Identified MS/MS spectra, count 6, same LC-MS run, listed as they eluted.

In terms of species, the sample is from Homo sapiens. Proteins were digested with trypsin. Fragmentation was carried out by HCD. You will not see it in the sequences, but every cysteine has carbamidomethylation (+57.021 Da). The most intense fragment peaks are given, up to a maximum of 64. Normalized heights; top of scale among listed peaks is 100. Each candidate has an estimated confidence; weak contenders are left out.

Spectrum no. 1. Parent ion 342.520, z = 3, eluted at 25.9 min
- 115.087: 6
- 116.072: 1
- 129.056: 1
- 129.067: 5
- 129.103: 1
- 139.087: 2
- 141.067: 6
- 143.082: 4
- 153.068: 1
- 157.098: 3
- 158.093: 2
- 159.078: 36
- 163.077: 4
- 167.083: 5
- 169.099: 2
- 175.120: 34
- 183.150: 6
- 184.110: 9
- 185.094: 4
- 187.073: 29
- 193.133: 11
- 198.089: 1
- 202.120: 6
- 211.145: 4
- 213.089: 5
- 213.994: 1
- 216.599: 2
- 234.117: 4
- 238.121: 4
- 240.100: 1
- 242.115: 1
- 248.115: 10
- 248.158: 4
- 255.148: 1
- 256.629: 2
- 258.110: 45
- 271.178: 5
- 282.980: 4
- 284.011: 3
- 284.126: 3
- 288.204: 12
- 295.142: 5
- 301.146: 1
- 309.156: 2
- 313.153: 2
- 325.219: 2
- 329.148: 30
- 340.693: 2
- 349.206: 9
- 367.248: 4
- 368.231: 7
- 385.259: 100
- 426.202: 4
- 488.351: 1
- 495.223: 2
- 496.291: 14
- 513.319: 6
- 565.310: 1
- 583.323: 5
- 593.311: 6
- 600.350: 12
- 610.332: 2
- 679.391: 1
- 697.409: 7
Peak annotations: y1 at 175.120, y2 at 288.204, y3 at 385.259, y3²⁺ at 193.133, y4 at 513.319, y5 at 600.350, y6 at 697.409, y6²⁺ at 349.206, b2 at 187.073, b3 at 258.110, b4 at 329.148, b5 at 426.202, y1-NH3 at 158.093, y2-NH3 at 271.178, y3-H2O at 367.248, y3-NH3 at 368.231, y4-NH3 at 496.291, y5-NH3 at 583.323, y6-H2O at 679.391, y6-NH3²⁺ at 340.693, b3-H2O at 240.100, b6-H2O at 495.223, a2 at 159.078, int(AA-CO) at 115.087, int(AA) at 143.082, int(PS-CO) at 157.098, int(PS-H2O) at 167.083, int(AP) at 169.099, int(PL-CO) at 183.150, int(PS) at 185.094, int(PL) at 211.145, int(PSQ-H2O) at 295.142, int(PSQ) at 313.153
What it could be:
* DAAAPSQPLR (0.99)

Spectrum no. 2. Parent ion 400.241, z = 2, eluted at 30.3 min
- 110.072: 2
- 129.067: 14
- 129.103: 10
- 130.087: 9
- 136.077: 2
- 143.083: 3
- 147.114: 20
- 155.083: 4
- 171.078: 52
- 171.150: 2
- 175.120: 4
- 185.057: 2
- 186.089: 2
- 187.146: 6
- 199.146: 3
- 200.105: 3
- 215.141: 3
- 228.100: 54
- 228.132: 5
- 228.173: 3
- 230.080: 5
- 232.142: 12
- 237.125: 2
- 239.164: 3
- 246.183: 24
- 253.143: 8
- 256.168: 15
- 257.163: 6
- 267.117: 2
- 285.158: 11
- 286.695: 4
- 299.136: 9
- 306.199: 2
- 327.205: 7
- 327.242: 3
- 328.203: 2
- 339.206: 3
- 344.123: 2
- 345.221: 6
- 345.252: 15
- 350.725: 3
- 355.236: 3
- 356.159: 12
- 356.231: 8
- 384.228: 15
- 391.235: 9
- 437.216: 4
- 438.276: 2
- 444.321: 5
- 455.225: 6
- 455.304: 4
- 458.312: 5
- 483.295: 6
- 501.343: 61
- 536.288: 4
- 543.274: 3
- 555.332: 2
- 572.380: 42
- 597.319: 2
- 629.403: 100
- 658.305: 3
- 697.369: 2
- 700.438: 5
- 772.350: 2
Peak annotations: y1 at 147.114, y2 at 246.183, y3 at 345.252, y4 at 444.321, y5 at 501.343, y6 at 572.380, y6²⁺ at 286.695, y7 at 629.403, y8 at 700.438, y8²⁺ at 350.725, b2 at 171.078, b3 at 228.100, b4 at 299.136, b5 at 356.159, b6 at 455.225, y1-H2O at 129.103, y1-NH3 at 130.087, y2-H2O at 228.173, y3-H2O at 327.242, b6-H2O at 437.216, b7-H2O at 536.288, a2 at 143.083, a3 at 200.105, p-H2O²⁺ at 391.235, int(AG) at 129.067, int(VV-CO) at 171.150, int(GAG) at 186.089, int(VV) at 199.146, int(GVV) at 256.168, int(GAGV) at 285.158, int(AGVV) at 327.205, int(GVVV) at 355.236
What it could be:
* [+42.0106]-GAGAGVVVK (0.99)

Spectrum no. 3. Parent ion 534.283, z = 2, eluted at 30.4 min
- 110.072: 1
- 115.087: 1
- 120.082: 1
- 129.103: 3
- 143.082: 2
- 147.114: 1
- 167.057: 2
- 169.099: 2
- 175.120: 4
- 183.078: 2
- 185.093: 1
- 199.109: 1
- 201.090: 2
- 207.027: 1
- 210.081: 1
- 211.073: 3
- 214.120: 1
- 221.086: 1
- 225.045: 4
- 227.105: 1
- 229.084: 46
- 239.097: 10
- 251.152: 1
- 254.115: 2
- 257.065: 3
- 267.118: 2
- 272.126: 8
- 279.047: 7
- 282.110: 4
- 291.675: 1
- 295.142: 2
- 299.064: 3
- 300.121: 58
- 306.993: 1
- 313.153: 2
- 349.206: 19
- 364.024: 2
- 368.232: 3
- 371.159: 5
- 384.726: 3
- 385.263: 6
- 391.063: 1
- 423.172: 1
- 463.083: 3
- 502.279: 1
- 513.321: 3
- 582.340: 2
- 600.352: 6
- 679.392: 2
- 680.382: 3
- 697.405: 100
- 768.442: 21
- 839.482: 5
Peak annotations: y1 at 175.120, y3 at 385.263, y4 at 513.321, y5 at 600.352, y6 at 697.405, y6²⁺ at 349.206, y7 at 768.442, y7²⁺ at 384.726, y8 at 839.482, b2 at 229.084, b3 at 300.121, b4 at 371.159, y3-NH3 at 368.232, y5-H2O at 582.340, y5-H2O²⁺ at 291.675, y6-H2O at 679.392, y6-NH3 at 680.382, b2-H2O at 211.073, b3-H2O at 282.110, a2 at 201.090, a3 at 272.126, int(AA-CO) at 115.087, int(AA) at 143.082, int(AP) at 169.099, int(PS) at 185.093, int(AAA) at 214.120, int(PSQ-H2O) at 295.142, int(PSQ) at 313.153
What it could be:
* [+42.0106]-DAAAPSQPLR (0.99)

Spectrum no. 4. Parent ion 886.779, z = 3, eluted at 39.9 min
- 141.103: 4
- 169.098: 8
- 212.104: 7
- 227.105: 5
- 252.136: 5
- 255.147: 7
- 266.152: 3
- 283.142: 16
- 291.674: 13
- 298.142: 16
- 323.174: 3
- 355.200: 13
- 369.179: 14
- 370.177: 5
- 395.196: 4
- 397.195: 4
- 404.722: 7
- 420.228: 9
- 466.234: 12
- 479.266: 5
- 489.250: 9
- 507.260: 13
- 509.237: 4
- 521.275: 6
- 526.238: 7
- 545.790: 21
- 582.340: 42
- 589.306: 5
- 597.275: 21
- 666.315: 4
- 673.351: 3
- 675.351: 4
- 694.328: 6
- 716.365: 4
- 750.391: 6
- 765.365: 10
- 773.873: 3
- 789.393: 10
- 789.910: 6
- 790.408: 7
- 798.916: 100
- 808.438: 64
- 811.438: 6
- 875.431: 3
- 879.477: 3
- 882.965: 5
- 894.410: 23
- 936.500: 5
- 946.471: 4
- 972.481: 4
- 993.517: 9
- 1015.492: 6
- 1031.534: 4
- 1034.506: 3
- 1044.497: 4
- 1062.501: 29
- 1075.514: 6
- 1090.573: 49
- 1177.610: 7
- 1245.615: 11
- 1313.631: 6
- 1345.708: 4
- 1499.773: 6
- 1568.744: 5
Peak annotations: y6 at 582.340, y6²⁺ at 291.674, y8 at 808.438, y8²⁺ at 404.722, y9 at 879.477, y10 at 936.500, y11 at 993.517, y12 at 1090.573, y12²⁺ at 545.790, y13 at 1177.610, y13²⁺ at 589.306, y15 at 1345.708, y15²⁺ at 673.351, y17 at 1499.773, y17²⁺ at 750.391, y18²⁺ at 798.916, y20²⁺ at 882.965, y23²⁺ at 1031.534, y27²⁺ at 1245.615, b2 at 169.098, b3 at 298.142, b4 at 369.179, b5 at 466.234, b6 at 597.275, b7 at 694.328, b8 at 765.365, b9 at 894.410, b11 at 1062.501, b14 at 1313.631, b17 at 1568.744, y18-H2O²⁺ at 789.910, y18-NH3²⁺ at 790.408, b11-H2O at 1044.497, a2 at 141.103, a11 at 1034.506, int(PGG) at 212.104, int(EP) at 227.105, int(PPG) at 252.136, int(PAP) at 266.152, int(PGGA) at 283.142, int(APPG) at 323.174, int(PAEP) at 395.196, int(APMP) at 397.195, int(PAPPG) at 420.228, int(PPGPAS) at 507.260, int(PGGAPE) at 509.237, int(PMPAE) at 526.238
What it could be:
* PAEAPMPAEPAPPGPASPGGAPEPPAAAR (0.99)

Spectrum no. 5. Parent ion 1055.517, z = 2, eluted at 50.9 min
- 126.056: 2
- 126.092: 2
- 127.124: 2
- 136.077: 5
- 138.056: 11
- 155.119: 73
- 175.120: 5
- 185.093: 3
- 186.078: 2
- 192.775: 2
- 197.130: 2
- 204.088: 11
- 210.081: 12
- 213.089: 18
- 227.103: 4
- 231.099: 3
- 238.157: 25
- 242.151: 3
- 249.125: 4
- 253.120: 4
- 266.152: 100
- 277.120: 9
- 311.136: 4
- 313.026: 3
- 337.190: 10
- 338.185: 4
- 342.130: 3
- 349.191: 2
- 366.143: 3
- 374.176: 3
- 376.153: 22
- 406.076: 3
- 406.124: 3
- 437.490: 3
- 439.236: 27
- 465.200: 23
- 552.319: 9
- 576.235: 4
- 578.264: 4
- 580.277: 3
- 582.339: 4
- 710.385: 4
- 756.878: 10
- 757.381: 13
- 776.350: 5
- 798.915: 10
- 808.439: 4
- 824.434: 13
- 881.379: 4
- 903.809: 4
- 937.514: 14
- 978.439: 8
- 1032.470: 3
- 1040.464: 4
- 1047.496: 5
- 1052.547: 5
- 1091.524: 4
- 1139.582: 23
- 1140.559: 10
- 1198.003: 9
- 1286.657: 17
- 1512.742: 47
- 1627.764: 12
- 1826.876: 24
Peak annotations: y1 at 175.120, y2 at 338.185, y3 at 439.236, y4 at 552.319, y6 at 710.385, y7 at 824.434, y8 at 937.514, y9 at 1052.547, y10 at 1139.582, y11 at 1286.657, y13 at 1512.742, y13²⁺ at 756.878, y14 at 1627.764, y16 at 1826.876, b2-H2O at 266.152, b3-H2O at 337.190, b5-H2O at 580.277, b9-H2O at 1040.464, int(DP-CO) at 185.093, int(DP) at 213.089, int(PE) at 227.103, int(EF-CO) at 249.125, int(EF) at 277.120, int(DPE) at 342.130, int(PEF) at 374.176, int(PEFSD) at 576.235, Imm-Y at 136.077, y13²⁺ 13C at 757.381
What it could be:
* [+42.0106]-IQAQDPEFSDLNSAITYR (0.99)

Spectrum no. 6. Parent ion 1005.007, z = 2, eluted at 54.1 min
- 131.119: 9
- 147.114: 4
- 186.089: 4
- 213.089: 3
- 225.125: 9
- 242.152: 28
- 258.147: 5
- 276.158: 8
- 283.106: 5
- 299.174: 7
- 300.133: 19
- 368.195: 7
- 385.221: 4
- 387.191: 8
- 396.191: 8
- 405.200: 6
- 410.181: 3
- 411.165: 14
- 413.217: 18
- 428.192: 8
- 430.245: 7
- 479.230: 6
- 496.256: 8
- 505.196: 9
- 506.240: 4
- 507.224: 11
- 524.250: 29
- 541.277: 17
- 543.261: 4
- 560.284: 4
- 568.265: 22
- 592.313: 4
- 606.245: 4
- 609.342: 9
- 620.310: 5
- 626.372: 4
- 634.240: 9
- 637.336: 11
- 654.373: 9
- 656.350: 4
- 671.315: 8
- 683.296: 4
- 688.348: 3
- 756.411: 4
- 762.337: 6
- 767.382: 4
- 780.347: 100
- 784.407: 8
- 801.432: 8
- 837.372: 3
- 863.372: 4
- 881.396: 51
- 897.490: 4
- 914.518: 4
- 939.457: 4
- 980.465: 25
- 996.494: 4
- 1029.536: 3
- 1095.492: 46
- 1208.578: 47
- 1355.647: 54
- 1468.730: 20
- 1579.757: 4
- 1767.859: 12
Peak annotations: y1 at 147.114, y2 at 276.158, y3 at 405.200, y4 at 568.265, y5 at 683.296, y6 at 780.347, y7 at 881.396, y8 at 980.465, y9 at 1095.492, y10 at 1208.578, y11 at 1355.647, y12 at 1468.730, y15 at 1767.859, b2 at 242.152, b3 at 299.174, b4 at 413.217, b5 at 541.277, b7 at 801.432, b8 at 914.518, b9 at 1029.536, y2-H2O at 258.147, y3-H2O at 387.191, y6-H2O at 762.337, y13-NH3 at 1579.757, y16-H2O²⁺ at 939.457, b2-NH3 at 225.125, b4-NH3 at 396.191, b5-NH3 at 524.250, b6-NH3 at 637.336, b7-NH3 at 784.407, b8-NH3 at 897.490, a4 at 385.221, p-NH3²⁺ at 996.494, int(QG) at 186.089, int(PD) at 213.089, int(QGN) at 300.133, int(QGNQ) at 428.192, int(PDYE) at 505.196, int(PDYEE) at 634.240
What it could be:
* IQGNQLFLN[+0.9840]VTPDYEEK (0.99)